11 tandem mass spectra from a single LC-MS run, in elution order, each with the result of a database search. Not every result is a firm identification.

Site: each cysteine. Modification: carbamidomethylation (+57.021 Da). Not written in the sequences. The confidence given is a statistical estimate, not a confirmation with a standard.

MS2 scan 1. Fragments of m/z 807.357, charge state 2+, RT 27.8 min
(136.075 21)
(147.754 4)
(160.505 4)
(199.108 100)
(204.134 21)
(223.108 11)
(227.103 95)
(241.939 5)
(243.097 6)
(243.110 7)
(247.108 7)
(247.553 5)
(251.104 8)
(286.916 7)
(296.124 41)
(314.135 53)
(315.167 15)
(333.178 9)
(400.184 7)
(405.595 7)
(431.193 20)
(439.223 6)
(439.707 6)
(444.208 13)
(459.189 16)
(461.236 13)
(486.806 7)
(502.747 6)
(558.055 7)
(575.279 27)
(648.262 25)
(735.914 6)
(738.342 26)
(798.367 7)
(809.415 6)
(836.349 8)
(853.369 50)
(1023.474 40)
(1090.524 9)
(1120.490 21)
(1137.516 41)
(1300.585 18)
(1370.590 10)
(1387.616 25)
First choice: (+26)-AESYNGLDYNQEGK, probable
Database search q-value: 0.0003 | Order taken from the database: A1-E2, G13-K14
Explained peaks: a2 = 199.108; b2 = 227.103; b3 = 314.135; y7 = 853.369; y10 = 1137.516; b3-H2O = 296.124; y9 = 1023.474; y5 = 575.279; y6 = 738.342; b6 = 648.262; y12 = 1387.616; y10-NH3 = 1120.490; y2 = 204.134; imm. Y = 136.075; y11 = 1300.585; b4-H2O = 459.189; y3-H2O = 315.167; y4 = 461.236; y4-NH3 = 444.208; internal SY-CO = 223.108; y12-NH3 = 1370.590; y3 = 333.178; internal SY = 251.104; y7-NH3 = 836.349; internal NQ = 243.110; internal NGLD = 400.184

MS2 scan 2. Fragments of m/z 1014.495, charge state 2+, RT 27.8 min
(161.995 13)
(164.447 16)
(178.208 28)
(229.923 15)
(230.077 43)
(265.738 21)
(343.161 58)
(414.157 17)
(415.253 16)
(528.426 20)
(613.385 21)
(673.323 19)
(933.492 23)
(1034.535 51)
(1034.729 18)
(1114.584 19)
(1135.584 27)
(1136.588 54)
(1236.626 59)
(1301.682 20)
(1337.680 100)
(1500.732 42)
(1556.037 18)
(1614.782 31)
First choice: NDIANYTTTTSD(-h2o)HGPVIAR, uncertain; NDIANYTTTTS(-h2o)DHGPVIAR, outside chance
These differ only in where the modification sits.
Explained peaks under the best match: y13 = 1337.680; y12 = 1236.626; b3 = 343.161; y10 = 1034.535; b2 = 230.077; y14 = 1500.732; y15 = 1614.782; y11 = 1135.584; y9 = 933.492

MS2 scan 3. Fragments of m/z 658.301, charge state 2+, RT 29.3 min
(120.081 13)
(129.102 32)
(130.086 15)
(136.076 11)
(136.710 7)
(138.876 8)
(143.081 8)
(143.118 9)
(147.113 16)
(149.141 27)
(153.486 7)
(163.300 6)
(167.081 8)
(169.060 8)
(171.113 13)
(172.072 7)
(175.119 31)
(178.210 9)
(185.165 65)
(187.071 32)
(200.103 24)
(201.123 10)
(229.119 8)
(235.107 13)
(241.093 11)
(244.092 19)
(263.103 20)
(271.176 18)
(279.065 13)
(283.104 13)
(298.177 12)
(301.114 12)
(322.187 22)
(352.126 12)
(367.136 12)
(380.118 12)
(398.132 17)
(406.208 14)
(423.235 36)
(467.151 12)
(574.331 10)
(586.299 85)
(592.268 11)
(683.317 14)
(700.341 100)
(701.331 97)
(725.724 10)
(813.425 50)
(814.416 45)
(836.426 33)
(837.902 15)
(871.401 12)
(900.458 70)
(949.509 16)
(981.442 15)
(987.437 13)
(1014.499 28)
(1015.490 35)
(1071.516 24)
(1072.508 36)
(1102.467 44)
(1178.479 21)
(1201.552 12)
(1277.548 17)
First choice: GGEGN(deam)SINYTFR, secure
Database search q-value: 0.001 | Order taken from the database: none
Explained peaks: y5 = 700.341; y4 = 586.299; y7 = 900.458; y6 = 813.425; y9 = 1072.508; y3 = 423.235; y8 = 1015.490; internal GE = 187.071; y1 = 175.119; y2 = 322.187; b3 = 244.092; b5-H2O = 398.132; y3-NH3 = 406.208; y5-NH3 = 683.317; b4-H2O = 283.104; imm. F = 120.081; b4 = 301.114; y10 = 1201.552; y10-H2O^2+ = 592.268; imm. Y = 136.076; internal SI = 201.123; internal GE-H2O = 169.060

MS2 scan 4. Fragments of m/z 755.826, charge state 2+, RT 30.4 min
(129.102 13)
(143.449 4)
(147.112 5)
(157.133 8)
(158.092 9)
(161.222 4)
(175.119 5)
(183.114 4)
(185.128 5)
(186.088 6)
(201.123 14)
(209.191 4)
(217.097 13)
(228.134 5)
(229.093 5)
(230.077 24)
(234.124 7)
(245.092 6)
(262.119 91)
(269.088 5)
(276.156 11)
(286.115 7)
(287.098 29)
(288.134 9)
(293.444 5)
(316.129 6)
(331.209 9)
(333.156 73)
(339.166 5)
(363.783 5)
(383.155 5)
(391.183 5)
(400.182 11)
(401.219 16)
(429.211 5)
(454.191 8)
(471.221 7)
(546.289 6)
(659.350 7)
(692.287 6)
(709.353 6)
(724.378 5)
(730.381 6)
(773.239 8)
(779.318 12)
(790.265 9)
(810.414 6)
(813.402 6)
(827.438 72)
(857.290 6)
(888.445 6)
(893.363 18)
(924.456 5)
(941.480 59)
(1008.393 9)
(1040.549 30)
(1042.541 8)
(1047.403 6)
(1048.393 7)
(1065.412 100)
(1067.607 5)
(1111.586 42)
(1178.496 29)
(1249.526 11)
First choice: FNAIGDNSD(-h2o)GFDEK, favoured; FNAIGDNS(-h2o)DGFDEK, outside chance; FNAIGDNSDGFD(-h2o)EK, outside chance
These differ only in where the modification sits.
Explained peaks under the best match: y10 = 1065.412; b2 = 262.119; b3 = 333.156; y11 = 1178.496; internal GDN = 287.098; internal DN = 230.077; y8 = 893.363; y1-H2O = 129.102; y7 = 779.318; y2 = 276.156; internal IGDN = 400.182; y12 = 1249.526; y9 = 1008.393; internal NA-CO = 158.092; internal AI-CO = 157.133; y10-NH3 = 1048.393; a2 = 234.124; b2-NH3 = 245.092; b3-NH3 = 316.129; y6 = 692.287; internal NA = 186.088; y10-H2O = 1047.403; b4-NH3 = 429.211; y3 = 391.183; y1 = 147.112; internal AI = 185.128

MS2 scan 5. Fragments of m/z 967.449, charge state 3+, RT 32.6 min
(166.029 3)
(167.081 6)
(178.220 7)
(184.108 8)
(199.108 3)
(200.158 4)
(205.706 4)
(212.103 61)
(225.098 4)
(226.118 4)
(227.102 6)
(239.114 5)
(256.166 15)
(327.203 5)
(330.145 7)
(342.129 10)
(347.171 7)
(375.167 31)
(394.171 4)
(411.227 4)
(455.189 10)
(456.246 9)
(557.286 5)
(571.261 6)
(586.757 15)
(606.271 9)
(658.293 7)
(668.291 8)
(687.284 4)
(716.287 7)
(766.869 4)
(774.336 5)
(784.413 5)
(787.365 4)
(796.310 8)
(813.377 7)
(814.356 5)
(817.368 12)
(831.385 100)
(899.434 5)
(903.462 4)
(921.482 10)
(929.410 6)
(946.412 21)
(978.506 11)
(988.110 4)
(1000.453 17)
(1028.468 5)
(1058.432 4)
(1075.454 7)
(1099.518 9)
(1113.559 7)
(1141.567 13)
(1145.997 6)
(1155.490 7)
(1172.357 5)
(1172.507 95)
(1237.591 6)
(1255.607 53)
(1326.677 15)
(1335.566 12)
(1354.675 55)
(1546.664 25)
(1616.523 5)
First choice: no peptide assigned

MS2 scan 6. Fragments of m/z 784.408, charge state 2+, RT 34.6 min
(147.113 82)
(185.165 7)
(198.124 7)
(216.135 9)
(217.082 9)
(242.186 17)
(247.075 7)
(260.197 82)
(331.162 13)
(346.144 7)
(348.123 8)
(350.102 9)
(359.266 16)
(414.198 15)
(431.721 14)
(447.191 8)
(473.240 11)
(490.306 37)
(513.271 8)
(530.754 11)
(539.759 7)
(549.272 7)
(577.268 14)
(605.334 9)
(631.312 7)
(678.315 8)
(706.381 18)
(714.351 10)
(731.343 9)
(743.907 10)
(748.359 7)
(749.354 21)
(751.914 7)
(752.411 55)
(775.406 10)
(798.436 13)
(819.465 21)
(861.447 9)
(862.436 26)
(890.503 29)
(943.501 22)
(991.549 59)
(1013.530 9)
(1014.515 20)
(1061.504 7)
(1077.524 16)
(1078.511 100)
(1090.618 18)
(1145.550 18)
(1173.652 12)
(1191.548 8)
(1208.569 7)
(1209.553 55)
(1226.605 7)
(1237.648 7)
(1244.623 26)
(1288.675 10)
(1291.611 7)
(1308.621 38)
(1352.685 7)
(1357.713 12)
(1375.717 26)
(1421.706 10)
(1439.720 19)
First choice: KSN(deam)M(ox)VTALTDMVIK, secure
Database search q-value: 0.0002 | Order taken from the database: none
Explained peaks: b10 = 1078.511; y1 = 147.113; y2 = 260.197; y9 = 991.549; p-CH4SO^2+ = 752.411; b11 = 1209.553; b12 = 1308.621; y4 = 490.306; y8 = 890.503; b12-CH4SO = 1244.623; y13-CH4SO = 1375.717; b8 = 862.436; b7 = 749.354; y7 = 819.465; b10-CH4SO = 1014.515; y13 = 1439.720; y6 = 706.381; b11-CH4SO = 1145.550; y10 = 1090.618; y2-H2O = 242.186; y3 = 359.266; b4-CH4SO = 414.198; b5 = 577.268; b8^2+ = 431.721; b3 = 331.162; b8-CH4SO = 798.436; b13-CH4SO = 1357.713; y11-CH4SO = 1173.652; b9-H2O^2+ = 473.240; b10-H2O^2+ = 530.754; p-H2O^2+ = 775.406; b13 = 1421.706; internal SN(deam)M(ox) = 350.102; y5 = 605.334; internal TD = 217.082; b7-H2O = 731.343; b2 = 216.135; b5-CH4SO = 513.271; internal TDM = 348.123; internal TDMV = 447.191; b11-H2O = 1191.548; b6 = 678.315; y11 = 1237.648; y12 = 1352.685; b2-H2O = 198.124; b10^2+ = 539.759; internal DM = 247.075; a5 = 549.272; internal DMV = 346.144

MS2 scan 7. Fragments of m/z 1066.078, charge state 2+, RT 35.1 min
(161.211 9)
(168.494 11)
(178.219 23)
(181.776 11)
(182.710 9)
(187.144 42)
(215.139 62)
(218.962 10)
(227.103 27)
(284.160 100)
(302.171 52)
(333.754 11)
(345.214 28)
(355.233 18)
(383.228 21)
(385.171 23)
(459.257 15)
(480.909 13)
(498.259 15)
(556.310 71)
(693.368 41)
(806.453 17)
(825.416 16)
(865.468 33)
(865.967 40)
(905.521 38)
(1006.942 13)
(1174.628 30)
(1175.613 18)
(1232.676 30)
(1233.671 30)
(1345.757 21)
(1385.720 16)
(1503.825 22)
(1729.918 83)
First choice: TLSVPESAINNVVIHPNPTK via the M+1 peak, secure
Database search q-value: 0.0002 | Order taken from the database: T1-L2, P5-E6, S7-A8, N10-V12, P18-K20
Explained peaks: b3-H2O = 284.160; y16 = 1729.918; y5 = 556.310; b2 = 215.139; b3 = 302.171; a2 = 187.144; y6 = 693.368; y16^2+ iso1 = 865.967; y8 = 905.521; y16^2+ = 865.468; y11 iso1 = 1233.671; y11 = 1232.676; y3 = 345.214; internal PE = 227.103; internal PESA = 385.171; y14 = 1503.825; b4-H2O = 383.228; y12 = 1345.757; y7 = 806.453; internal PESAI = 498.259; y4 = 459.257

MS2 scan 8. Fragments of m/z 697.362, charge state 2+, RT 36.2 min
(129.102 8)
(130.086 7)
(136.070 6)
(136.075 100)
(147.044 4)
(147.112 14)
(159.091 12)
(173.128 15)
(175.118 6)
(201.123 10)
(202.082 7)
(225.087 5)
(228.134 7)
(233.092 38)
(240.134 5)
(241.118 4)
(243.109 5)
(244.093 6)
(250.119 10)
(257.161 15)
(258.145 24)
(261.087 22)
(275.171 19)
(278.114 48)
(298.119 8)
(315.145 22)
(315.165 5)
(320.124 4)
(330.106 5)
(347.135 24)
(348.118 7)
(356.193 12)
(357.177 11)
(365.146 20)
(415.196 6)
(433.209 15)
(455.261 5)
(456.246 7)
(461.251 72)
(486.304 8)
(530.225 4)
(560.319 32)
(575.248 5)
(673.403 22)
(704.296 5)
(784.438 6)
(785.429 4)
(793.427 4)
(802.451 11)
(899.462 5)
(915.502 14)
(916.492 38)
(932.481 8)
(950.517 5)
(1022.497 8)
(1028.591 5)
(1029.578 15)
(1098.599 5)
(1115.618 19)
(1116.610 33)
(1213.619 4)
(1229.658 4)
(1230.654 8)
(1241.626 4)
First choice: YNSLNQ(deam)LVWQK, probable; YNSLN(deam)QLVWQK, outside chance
These differ only in where the modification sits.
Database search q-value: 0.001 | Order taken from the database: none
Explained peaks under the best match: imm. Y = 136.075; y3 = 461.251; b2 = 278.114; y7 = 916.492; y9 = 1116.610; y4 = 560.319; y2-NH3 = 258.145; b3-H2O = 347.135; b2-NH3 = 261.087; y5 = 673.403; internal WQ = 315.145; b3 = 365.146; y2 = 275.171; y2-H2O = 257.161; y8 = 1029.578; internal SL-CO = 173.128; y1 = 147.112; imm. W = 159.091; internal LNQ(deam) = 357.177; y6 = 802.451; a2 = 250.119; internal SL = 201.123; y10 = 1230.654; y1-H2O = 129.102; internal LN = 228.134; internal NS = 202.082; y1-NH3 = 130.086; b3-NH3 = 348.118; internal NQ(deam)LV = 456.246; internal NQ(deam) = 244.093; y7-NH3 = 899.462; internal NSL = 315.165; b5-NH3 = 575.248; y9-H2O = 1098.599; b6-NH3 = 704.296; y10-NH3 = 1213.619; y6-NH3 = 785.429

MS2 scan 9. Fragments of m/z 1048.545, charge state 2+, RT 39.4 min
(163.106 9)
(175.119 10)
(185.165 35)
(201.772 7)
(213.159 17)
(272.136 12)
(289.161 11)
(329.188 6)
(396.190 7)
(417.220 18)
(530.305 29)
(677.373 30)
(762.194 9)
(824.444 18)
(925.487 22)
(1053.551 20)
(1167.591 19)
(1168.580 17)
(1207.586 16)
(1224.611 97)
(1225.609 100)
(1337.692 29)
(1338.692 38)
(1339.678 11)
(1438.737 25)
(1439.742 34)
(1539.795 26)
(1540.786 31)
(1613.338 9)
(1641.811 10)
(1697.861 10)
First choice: VIAN(deam)GTTTLGNQTFFLQNR, probable; VIANGTTTLGNQTFFLQNR via the M+1 peak, outside chance
Order taken from the database: V1-I2, A3-N4, G5-T6
Explained peaks under the best match: y10 iso1 = 1225.609; y10 = 1224.611; y11 iso1 = 1338.692; a2 = 185.165; y12 iso1 = 1439.742; y13 iso1 = 1540.786; y5 = 677.373; y4 = 530.305; y11 = 1337.692; y13 = 1539.795; y12 = 1438.737; y7 = 925.487; y8 = 1053.551; y9 = 1167.591; y6 = 824.444; y3 = 417.220; b2 = 213.159; y10-NH3 = 1207.586; y2-NH3 = 272.136; y2 = 289.161; y1 = 175.119; y15 = 1697.861; internal TFF = 396.190

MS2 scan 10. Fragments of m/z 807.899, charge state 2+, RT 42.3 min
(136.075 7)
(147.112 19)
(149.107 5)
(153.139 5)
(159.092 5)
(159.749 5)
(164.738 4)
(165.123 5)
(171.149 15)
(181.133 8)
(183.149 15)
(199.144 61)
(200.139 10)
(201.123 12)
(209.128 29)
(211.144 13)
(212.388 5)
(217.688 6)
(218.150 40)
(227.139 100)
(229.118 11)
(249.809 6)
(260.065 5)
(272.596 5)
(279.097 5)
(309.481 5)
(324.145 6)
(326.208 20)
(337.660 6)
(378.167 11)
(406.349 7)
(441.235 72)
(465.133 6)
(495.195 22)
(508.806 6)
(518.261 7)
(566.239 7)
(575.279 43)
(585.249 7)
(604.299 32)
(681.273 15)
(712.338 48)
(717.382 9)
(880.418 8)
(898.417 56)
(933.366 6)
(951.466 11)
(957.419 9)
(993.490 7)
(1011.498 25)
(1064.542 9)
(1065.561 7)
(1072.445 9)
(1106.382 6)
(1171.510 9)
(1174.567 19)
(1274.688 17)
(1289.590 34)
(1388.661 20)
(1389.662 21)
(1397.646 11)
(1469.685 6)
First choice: (ac)-IAVDYLWHGNADAK, probable
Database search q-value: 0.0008 | Order taken from the database: I1-A2, N10-D12
Explained peaks: b2 = 227.139; b4 = 441.235; a2 = 199.144; y8 = 898.417; y7 = 712.338; y6 = 575.279; y2 = 218.150; y11 = 1289.590; b5 = 604.299; b2-H2O = 209.128; y9 = 1011.498; y12 iso1 = 1389.662; b3 = 326.208; y12 = 1388.661; y10 = 1174.567; y1 = 147.112; y2-NH3 = 201.123; b12 = 1397.646; internal VDY = 378.167; y2-H2O = 200.139; b6 = 717.382; y9-H2O = 993.490; imm. Y = 136.075; y5 = 518.261; internal WH = 324.145; internal DY = 279.097; imm. W = 159.092

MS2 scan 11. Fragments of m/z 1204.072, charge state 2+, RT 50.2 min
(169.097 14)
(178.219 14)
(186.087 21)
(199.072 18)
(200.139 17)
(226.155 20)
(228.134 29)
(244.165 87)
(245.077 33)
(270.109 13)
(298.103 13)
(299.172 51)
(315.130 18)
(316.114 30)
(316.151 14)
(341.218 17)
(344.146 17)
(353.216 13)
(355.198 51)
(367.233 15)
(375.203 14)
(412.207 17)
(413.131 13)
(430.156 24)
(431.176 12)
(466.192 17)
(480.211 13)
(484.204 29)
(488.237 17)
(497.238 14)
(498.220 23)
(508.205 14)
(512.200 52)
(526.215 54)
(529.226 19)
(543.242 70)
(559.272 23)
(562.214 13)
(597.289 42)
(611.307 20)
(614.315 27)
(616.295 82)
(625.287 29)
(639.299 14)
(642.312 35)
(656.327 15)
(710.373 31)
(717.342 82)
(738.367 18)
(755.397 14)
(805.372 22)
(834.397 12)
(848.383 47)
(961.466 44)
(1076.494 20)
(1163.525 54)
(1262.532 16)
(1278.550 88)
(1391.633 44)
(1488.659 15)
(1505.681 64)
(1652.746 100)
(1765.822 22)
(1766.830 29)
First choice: VN(deam)EANLIFNIDSDLMTGADEPK, probable
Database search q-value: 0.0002 | Order taken from the database: V1-E3, A4-N5, D19-E20, P21-K22
Explained peaks: y15 = 1652.746; y12 = 1278.550; y2 = 244.165; y6 = 616.295; y7 = 717.342; y14 = 1505.681; y11 = 1163.525; b5-NH3 = 512.200; y3-H2O = 355.198; internal ANL = 299.172; y8 = 848.383; y13 = 1391.633; y9 = 961.466; b6 = 642.312; internal N(deam)E = 245.077; internal N(deam)EA = 316.114; y16 iso1 = 1766.830; internal NL = 228.134; b6-NH3 = 625.287; a6 = 614.315; internal N(deam)EAN = 430.156; y5 = 559.272; y16 = 1765.822; internal AN = 186.087; y10 = 1076.494; y2-H2O = 226.155; b5 = 529.226; internal EAN = 315.130; b7-NH3 = 738.367; internal NL-CO = 200.139; internal NLI = 341.218; b3 = 344.146; y4 = 488.237; y14-NH3 = 1488.659; a3 = 316.151; b7 = 755.397; internal IFN = 375.203; internal N(deam)EA-H2O = 298.103; internal IDSD = 431.176

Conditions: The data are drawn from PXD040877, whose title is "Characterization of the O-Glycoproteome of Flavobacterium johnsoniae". Taxon: Flavobacterium johnsoniae UW101. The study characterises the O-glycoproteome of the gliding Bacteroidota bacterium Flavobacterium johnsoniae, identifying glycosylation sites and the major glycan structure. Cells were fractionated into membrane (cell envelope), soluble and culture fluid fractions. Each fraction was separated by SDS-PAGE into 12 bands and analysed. Digestion protease: trypsin. Source instrument: Orbitrap Fusion Lumos.